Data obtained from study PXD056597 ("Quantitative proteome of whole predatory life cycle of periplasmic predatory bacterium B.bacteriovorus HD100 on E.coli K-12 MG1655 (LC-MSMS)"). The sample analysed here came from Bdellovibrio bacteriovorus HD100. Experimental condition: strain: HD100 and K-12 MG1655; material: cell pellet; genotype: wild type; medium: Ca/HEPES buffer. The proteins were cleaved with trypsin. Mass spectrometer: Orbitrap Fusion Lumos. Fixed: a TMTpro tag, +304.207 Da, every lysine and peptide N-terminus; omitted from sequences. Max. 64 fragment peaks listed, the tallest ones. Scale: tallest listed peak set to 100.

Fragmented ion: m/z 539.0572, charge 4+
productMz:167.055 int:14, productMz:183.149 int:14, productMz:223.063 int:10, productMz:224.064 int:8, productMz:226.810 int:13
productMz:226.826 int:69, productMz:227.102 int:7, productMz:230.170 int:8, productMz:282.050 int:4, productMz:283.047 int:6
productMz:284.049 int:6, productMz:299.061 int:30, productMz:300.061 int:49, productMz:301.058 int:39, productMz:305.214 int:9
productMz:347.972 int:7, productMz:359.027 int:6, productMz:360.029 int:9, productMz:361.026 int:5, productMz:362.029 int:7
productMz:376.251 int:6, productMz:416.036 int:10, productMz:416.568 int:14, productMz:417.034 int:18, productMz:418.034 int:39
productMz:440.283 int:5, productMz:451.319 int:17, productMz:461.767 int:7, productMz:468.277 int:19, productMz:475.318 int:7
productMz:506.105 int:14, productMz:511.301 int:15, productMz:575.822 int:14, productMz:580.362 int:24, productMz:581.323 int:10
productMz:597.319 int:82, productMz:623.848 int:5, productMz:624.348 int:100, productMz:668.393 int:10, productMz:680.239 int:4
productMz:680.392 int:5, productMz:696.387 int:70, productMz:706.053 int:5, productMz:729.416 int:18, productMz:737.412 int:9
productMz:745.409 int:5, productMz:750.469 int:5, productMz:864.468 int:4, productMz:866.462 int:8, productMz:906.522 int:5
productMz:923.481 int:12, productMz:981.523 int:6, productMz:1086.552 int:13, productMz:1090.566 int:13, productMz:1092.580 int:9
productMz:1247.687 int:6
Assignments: 305.21 = tag ion, 416.57 = y8+++, 440.28 = a1+, 461.77 = y5++, 468.28 = b1+, 511.30 = y6++, 575.82 = y7++, 597.32 = b2+, 624.35 = y8++, 668.39 = a3+, 696.39 = b3+, 729.42 = y10++, 906.52 = b5+, 1247.69 = y8+
Sequence: YEVPLPEVGEEKR
Estimated confidence: 0.99
Mods: only the fixed ones | Formula: C85[13C]14H159N19[15N]4O29 | Precursor error: -1.3 ppm | Bond coverage: 7 of 12 | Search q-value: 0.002 | Protein: 2-methylcitrate dehydratase (Bd2500, Q6MKA6) | Neutral mass: 2152.200 Da | Order not fixed by the main ion series: P4-L5, G9-R13